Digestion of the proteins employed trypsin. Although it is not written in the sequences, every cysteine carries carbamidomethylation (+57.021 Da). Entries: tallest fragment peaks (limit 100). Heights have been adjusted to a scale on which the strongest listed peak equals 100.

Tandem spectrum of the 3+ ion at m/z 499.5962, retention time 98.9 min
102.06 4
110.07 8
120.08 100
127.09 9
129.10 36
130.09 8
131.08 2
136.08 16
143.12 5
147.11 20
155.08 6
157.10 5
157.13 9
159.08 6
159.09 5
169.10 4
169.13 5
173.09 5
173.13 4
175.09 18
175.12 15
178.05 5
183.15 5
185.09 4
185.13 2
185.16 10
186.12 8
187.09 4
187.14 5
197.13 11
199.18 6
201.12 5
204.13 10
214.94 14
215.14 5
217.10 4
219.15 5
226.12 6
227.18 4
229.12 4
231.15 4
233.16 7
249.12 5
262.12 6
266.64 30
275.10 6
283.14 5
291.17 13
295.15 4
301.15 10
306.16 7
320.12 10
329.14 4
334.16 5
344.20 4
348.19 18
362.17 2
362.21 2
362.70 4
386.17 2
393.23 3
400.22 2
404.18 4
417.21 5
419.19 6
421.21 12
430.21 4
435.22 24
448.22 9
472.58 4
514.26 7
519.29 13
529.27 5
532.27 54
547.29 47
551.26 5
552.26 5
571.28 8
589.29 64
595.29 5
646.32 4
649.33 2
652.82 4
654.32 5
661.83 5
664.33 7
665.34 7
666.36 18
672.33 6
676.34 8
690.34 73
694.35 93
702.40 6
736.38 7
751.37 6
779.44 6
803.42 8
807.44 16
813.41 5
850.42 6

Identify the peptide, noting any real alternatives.
- KGDFVFITGPSGSGK: 99%

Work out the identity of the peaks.
147.11  y1
204.13  y2
291.17  y3
348.19  y4
435.22  y5
532.27  y6
266.64  y6 2+
589.29  y7
295.15  y7 2+
690.34  y8
803.42  y9
186.12  b2
301.15  b3
448.22  b4
547.29  b5
694.35  b6
807.44  b7
129.10  y1-H2O
130.09  y1-NH3
417.21  y5-H2O
514.26  y6-H2O
571.28  y7-H2O
672.33  y8-H2O
169.10  b2-NH3
283.14  b3-H2O
430.21  b4-H2O
529.27  b5-H2O
676.34  b6-H2O
519.29  a5
666.36  a6
779.44  a7
127.09  int(GP-CO)
131.08  int(TG-CO)
155.08  int(GP)
157.10  int(PS-CO)
159.08  int(TG)
185.09  int(PS)
187.14  int(IT-CO)
197.13  int(IT-H2O)
215.14  int(IT)
320.12  int(GDF)
329.14  int(PSGS)
344.20  int(FIT-H2O)
362.17  int(DFV)
362.21  int(FIT)
386.17  int(PSGSG)
419.19  int(GDFV)
120.08  Imm-F

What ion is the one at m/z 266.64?
The peak at m/z 266.64 is y6 2+: the last 6 residues (PSGSGK), charge 2+.

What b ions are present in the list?
b2, b3, b4, b5, b6 and b7.